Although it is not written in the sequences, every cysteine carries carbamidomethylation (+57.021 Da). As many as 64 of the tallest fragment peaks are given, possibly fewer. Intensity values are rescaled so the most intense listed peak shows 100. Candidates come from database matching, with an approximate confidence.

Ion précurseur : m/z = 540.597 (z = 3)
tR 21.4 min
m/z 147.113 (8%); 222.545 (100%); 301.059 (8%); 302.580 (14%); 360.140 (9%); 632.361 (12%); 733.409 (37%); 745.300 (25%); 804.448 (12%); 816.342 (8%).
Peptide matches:
#1 KEGEDGEAATEEVKK, good, 90%
Elemental formula: C66H110N18O29 | Source protein: 40S ribosomal protein S8 (KK1_040948, A0A151R5N3) | Protein positions: 134-148 | Organism: Cajanus cajan | Neutral mass: 1618.769 Da | Residues the ladder does not order: K1-E7, E11-K14
Peaks accounted for:
* 147.113 = y1
* 632.361 = y5
* 733.409 = y6
* 804.448 = y7
* 745.300 = b7
* 816.342 = b8
* 360.140 = internal TEE

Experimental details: In terms of species, the sample is from Cajanus cajan. Proteolytic enzyme: trypsin. Data were collected on Q Exactive HF.